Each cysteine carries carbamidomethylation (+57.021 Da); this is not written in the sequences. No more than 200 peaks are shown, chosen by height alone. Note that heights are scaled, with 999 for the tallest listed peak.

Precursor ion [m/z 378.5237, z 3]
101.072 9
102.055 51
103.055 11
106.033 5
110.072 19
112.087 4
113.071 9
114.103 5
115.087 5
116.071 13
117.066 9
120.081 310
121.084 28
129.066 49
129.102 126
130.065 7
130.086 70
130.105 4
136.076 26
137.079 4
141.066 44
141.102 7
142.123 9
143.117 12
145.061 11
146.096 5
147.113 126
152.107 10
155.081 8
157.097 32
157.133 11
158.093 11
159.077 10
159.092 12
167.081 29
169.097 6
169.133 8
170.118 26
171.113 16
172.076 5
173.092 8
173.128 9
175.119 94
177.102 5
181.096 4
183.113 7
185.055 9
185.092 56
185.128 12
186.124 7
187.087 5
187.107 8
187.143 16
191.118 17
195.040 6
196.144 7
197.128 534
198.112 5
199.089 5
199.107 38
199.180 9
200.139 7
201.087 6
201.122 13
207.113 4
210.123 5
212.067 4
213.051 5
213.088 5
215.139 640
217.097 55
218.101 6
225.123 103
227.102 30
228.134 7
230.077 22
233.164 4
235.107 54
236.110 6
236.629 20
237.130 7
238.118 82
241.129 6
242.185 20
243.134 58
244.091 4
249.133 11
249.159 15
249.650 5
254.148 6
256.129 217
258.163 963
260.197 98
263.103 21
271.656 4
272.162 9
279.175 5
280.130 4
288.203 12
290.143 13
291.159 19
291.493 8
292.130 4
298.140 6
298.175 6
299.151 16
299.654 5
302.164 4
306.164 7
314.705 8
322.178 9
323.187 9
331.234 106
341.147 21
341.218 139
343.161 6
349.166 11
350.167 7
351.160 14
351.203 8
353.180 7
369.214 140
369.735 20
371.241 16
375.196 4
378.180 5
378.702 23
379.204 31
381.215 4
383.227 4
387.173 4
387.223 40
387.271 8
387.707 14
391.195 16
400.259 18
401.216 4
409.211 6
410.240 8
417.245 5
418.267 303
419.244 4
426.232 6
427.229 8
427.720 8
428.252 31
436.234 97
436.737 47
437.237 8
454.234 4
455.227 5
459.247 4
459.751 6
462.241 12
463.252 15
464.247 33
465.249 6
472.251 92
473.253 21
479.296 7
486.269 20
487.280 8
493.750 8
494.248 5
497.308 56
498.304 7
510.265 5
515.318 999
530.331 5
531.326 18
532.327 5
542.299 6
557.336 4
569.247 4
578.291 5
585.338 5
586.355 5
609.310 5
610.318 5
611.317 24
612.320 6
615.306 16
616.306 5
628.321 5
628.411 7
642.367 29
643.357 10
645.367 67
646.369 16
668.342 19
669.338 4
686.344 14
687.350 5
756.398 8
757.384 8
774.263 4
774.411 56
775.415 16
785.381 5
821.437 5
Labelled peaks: {"175.119": "y1+", "290.143": "y2+", "531.326": "y4+", "645.367": "y5+", "323.187": "y5++", "774.411": "y6+", "387.707": "y6++", "436.234": "y7++", "291.159": "y7+++", "493.750": "y8++", "263.103": "b2+", "158.093": "y1-NH3+", "401.216": "y3-NH3+", "756.398": "y6-H2O+", "757.384": "y6-NH3+", "427.229": "y7-H2O++", "427.720": "y7-NH3++", "235.107": "a2+", "102.055": "E immonium", "112.087": "R-NH3 immonium", "120.081": "F immonium", "121.084": "F immonium 13C", "236.110": "a2+ 13C", "291.493": "y7+++ 13C", "436.737": "y7++ 13C", "437.237": "y7++ 13C2", "494.248": "y8++ 13C", "532.327": "y4+ 13C", "646.369": "y5+ 13C", "775.415": "y6+ 13C"}
Top hit: FDPENIKDR
Confidence: good
Molecular formula: C49H76N14O17 | Calculated monoisotopic mass: 1132.5513 Da | Error: -1.8 ppm | Protein: Cytochrome P450 CYP4F15 (Cyp4f15, Q99N18) | Order taken from the database: I6-K7

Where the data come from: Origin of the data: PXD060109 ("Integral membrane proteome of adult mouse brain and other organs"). The material is from Mus musculus. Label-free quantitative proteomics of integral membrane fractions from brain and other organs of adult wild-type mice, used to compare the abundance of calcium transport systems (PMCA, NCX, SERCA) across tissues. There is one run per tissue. Sample details: genotype: wild type; material: bladder; extract: integral membrane fraction (carbonate-extracted); time: adult. The protease used was trypsin.